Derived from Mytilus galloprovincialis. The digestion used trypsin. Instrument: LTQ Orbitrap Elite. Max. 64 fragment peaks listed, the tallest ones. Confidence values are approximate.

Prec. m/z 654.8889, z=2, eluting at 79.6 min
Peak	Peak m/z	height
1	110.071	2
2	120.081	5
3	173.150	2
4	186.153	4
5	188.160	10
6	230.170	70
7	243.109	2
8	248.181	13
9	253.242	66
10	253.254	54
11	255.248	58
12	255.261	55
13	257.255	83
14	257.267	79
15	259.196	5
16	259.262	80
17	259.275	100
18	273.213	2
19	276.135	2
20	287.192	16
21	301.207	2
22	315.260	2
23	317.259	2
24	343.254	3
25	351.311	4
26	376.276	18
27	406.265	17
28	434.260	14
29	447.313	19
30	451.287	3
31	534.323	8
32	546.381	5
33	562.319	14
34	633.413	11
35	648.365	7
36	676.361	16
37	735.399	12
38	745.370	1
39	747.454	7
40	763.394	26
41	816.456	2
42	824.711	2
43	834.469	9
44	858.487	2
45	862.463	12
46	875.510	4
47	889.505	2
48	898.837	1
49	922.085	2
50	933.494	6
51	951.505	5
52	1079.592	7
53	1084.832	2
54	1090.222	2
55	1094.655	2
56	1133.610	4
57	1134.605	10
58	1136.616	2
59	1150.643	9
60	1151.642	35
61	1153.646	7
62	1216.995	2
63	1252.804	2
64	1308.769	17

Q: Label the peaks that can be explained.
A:
376.276	y1
447.313	y2
546.381	y3
633.413	y4
747.454	y5
875.510	y6
287.192	b1
434.260	b2
562.319	b3
676.361	b4
763.394	b5
862.463	b6
933.494	b7
858.487	y6-NH3
259.196	a1
406.265	a2
534.323	a3
648.365	a4
735.399	a5
834.469	a6
1308.769	prec
120.081	immonium F
230.170	whole tag

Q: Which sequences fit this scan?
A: (+229.16)-GFQNSVAK(+229.16) (99%)

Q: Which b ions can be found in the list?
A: b1, b2, b3, b4, b5, b6 and b7.

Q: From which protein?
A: Dystroglycan 1 (MGAL_10B011456, A0A8B6CVG1), residues 152 to 159.

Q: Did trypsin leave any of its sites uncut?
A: Missed cleavages: none.

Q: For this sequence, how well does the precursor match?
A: That is an error of +2.2 ppm, since the calculated m/z is 654.8874.